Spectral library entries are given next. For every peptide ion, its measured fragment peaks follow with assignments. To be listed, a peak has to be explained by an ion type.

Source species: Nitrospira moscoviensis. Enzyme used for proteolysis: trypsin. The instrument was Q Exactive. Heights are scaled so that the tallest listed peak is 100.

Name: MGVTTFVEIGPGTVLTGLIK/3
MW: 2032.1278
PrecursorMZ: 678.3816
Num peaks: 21
147.112 32 y1
155.080 40 int(GP)
173.127 31 int(VT-CO)
189.068 35 b2
201.122 32 int(VT)
212.102 28 int(GPG)
215.138 25 int(LT)
229.117 31 int(VE)
260.196 26 y2
389.183 26 b4
430.299 27 y4
490.808 23 y10-H2O(2+)
499.813 45 y10(2+)
519.320 25 y11-H2O(2+)
531.350 63 y5
644.431 100 y6
743.499 36 y7
844.547 31 y8
901.573 53 y9
998.617 60 y10
1055.639 56 y11
Confidence in the match: 99%

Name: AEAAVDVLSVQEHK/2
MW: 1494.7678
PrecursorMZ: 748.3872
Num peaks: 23
110.071 50 immonium H
129.102 29 y1-H2O
143.081 14 int(AA)
147.112 14 y1
171.112 10 int(AV)
173.092 27 a2
187.107 9 int(SV)
201.086 76 b2
266.162 11 y2-H2O
272.123 100 b3
284.170 38 y2
315.165 26 a4
343.160 43 b4
357.175 18 int(VQE)
395.199 11 y3-H2O
413.211 16 y3
541.271 13 y4
557.258 10 b6
727.364 39 y6
840.450 51 y7
939.509 20 y8
1054.545 54 y9
1153.599 24 y10
Confidence in the match: 99%

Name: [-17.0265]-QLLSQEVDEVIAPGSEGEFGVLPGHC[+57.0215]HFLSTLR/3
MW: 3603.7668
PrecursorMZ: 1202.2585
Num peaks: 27
258.107 19 int(QE)
310.211 9 a3
338.206 30 b3
344.142 15 int(EVD)
345.139 25 int(SQE)
371.153 9 int(PGSE)
407.227 8 b4-H2O
425.238 13 b4
444.209 7 int(SQEV)
458.224 7 int(LSQE)
476.283 10 y4
535.286 16 b5-H2O
553.295 14 b5
557.220 11 int(PGSEGE)
589.363 8 y5
662.831 19 y11(2+)
682.336 76 b6
736.427 9 y6
781.408 21 b7
873.491 9 y7
1033.520 14 y8
1140.037 7 y21-H2O(2+)
1149.052 48 y21(2+)
1184.575 31 y22(2+)
1324.648 100 y11
1437.739 28 y12
1593.815 12 y14
Confidence in the match: 99%